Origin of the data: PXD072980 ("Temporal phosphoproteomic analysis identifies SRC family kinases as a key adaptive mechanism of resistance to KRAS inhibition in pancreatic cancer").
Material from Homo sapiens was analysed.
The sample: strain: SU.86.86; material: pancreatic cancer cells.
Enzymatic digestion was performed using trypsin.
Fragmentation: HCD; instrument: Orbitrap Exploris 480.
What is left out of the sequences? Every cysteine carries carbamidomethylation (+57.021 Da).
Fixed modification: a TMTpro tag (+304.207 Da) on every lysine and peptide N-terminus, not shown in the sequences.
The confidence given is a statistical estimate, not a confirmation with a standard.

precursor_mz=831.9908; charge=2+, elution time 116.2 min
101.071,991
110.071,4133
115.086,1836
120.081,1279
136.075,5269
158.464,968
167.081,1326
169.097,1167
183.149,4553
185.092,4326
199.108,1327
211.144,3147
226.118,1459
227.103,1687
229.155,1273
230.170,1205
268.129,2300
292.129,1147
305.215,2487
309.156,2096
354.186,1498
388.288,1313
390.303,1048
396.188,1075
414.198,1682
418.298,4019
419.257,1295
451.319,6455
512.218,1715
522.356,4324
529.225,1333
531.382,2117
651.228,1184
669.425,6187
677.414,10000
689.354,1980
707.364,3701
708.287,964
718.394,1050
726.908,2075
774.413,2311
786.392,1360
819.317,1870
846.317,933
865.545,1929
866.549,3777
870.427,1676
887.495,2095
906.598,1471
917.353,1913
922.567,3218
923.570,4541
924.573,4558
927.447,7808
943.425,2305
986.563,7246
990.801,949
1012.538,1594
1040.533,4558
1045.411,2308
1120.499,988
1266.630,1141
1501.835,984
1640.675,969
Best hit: LIY(ph)LVPEK
Certainty: confident, 99%
Elemental formula: C64[13C]14H130N11[15N]4O21P; Calculated mass: 1661.9654 Da; Precursor mass error: +1.0 ppm; Matched intensity: 27%; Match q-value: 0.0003; Protein: Intersectin-2 (ITSN2, Q9NZM3); Neutral mass: 1661.967 Da; Order taken from the database: P6-E7
Fragment annotation: 677.414 (y3), 986.563 (b5), 451.319 (y1), 136.075 (immonium Y), 418.298 (b1), 305.215 (tag ion), 774.413 (b3), 531.382 (b2), 887.495 (b4), 390.303 (a1)